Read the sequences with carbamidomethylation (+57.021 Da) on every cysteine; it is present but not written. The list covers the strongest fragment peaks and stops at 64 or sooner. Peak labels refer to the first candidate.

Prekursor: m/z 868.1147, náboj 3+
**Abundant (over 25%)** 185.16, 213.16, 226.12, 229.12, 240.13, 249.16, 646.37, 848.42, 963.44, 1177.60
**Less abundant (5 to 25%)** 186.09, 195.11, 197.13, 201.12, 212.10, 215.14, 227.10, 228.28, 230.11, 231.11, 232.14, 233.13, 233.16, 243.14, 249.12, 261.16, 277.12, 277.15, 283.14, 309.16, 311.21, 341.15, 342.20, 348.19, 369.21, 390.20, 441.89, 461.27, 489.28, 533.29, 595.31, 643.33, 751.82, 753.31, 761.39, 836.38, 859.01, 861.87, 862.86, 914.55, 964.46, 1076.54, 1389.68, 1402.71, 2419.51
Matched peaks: y(2) +GR (232.14), y(5) +MAV (533.29), y(6) +I (646.37), y(7) +D (761.39), y(8) +S (848.42), y(9) +D (963.44), y(10) +L (1076.54), y(11) +T (1177.60), y(13) +PQ (1402.71), b(2) +IV (213.16), b(3) +E (342.20), b(4) +F (489.28), a(2) (185.16), a(4) (461.27), int(TL-H2O) (197.13), int(VE-CO) (201.12), int(QT-H2O) (212.10), int(TL) (215.14), int(QP) (226.12), int(VE) (229.12), int(QT) (230.11), int(FI-CO) (233.16), int(IE) (243.14), int(EF-CO) (249.12), int(FI) (261.16), int(EF) (277.12), int(PDQ) (341.15), int(EFI) (390.20)
Potential peptides:
- IVEFIEKPDQPQTLDSDIMAVGR picked at isotope +1 (favoured, 65%)
- IVEFIEKPDEPQTLDSDLMAVGR (outside chance, 25%)
More than one peptide fits the precursor and some of the fragments.
Precursor neutral mass: 2601.322 Da (M+1 peak)

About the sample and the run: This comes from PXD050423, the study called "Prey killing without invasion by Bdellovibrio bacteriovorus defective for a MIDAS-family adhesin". Conditions of this sample: organism: Escherichia coli prey with Bdellovibrio bacteriovorus predator; strain: B. bacteriovorus HD100 Δbd0875 on E. coli S17-1; material: empty bdelloplasts enriched by Percoll gradient; genotype: predator deletion of bd0875 (MIDAS adhesin). enzyme=trypsin. Mass spectrometer: Q Exactive. Fragmentation method: HCD.